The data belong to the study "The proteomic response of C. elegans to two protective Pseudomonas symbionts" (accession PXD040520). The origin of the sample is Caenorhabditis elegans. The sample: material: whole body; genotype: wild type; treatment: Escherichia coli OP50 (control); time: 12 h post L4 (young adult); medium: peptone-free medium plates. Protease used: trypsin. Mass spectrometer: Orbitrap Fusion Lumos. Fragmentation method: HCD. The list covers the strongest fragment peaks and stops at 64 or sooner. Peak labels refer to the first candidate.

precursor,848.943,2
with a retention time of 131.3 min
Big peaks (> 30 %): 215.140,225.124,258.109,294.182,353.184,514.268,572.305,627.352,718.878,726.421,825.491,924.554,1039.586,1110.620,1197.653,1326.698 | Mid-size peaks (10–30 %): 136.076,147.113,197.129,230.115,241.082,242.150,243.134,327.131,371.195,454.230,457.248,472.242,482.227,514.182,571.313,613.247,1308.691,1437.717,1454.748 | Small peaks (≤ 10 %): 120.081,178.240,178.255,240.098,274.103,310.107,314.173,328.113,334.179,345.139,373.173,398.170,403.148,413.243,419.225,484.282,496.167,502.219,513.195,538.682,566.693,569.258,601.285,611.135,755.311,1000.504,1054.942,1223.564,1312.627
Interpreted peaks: 120.08 -> imm. F, 136.08 -> imm. Y, 147.11 -> y1, 215.14 -> a2, 225.12 -> b2-H2O, 230.12 -> internal QE-CO, 240.10 -> internal QE-H2O, 242.15 -> internal LQ, 243.13 -> b2, 258.11 -> internal QE, 274.10 -> internal SAD, 294.18 -> y2, 314.17 -> internal DVV, 327.13 -> internal QES-H2O, 334.18 -> internal IGY, 345.14 -> internal QES, 353.18 -> b3-H2O, 371.20 -> b3, 373.17 -> internal SADV, 403.15 -> internal ESAD, 413.24 -> internal DVVV, 457.25 -> y3, 482.23 -> b4-H2O, 514.27 -> y4, 569.26 -> b5-H2O, 627.35 -> y5, 718.88 -> y13-H2O^2, 726.42 -> y6, 825.49 -> y7, 924.55 -> y8, 1039.59 -> y9, 1110.62 -> y10, 1197.65 -> y11, 1308.69 -> y12-H2O, 1326.70 -> y12, 1437.72 -> y13-NH3, 1454.75 -> y13
ID: ELQESADVVVIGYFK (confidence 99%)
Modifications: none | Molecular formula: C78H121N17O25 | Calculated monoisotopic mass: 1695.8720 Da | Explained intensity: 79% | Bonds covered: 13 of 14 | Protein match: Protein disulfide-isomerase 2 (pdi-2, Q17770) | Position in protein: 144-158 | Species: Caenorhabditis elegans | Measured neutral mass: 1695.871 Da | Stretches of unproven order: E1-L2